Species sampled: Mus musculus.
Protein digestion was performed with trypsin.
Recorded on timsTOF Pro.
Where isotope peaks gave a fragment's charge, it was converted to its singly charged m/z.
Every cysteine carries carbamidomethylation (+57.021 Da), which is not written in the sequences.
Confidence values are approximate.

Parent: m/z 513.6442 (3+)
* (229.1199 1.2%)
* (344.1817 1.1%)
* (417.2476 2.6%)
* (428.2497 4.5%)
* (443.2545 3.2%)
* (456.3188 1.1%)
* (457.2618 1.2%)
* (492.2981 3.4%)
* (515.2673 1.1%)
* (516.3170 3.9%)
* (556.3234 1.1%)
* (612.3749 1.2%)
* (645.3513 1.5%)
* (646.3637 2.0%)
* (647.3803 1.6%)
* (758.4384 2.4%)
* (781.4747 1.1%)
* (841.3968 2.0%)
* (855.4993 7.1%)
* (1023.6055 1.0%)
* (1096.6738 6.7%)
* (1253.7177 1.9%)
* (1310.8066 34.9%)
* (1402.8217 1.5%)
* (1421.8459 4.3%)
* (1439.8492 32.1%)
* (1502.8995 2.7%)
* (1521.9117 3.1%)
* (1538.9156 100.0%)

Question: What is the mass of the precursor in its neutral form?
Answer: Mass (neutral) 1537.911 Da, computed as (m/z − 1.00728) × 3.

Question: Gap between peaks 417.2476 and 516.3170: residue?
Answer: A difference of 99.0694 is observed; it matches valine (V), residue mass 99.0684.

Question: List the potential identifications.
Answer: {"VEK[hydroxyisobutyryl]LKPLEVELR": "90%"}

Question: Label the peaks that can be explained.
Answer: 229.1199: b2; 344.1817: int. EK[hydroxyisobutyryl]; 417.2476: y3; 428.2497: y7^2; 443.2545: b3; 456.3188: int. K[hydroxyisobutyryl]LK; 492.2981: y8^2; 516.3170: y4; 556.3234: b4; 645.3513: y5; 647.3803: y10-NH3^2; 758.4384: y6; 781.4747: b6; 855.4993: y7; 1023.6055: b8; 1096.6738: y9; 1310.8066: y10; 1421.8459: y11-H2O; 1439.8492: y11; 1538.9156: precursor

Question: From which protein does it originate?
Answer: Transmembrane emp24 domain-containing protein 10 (Tmed10, Q9D1D4), residues 141 to 152.

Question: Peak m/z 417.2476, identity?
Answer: The ion y3 gives the peak at m/z 417.2476; it corresponds to the last 3 residues (ELR), charge 1+.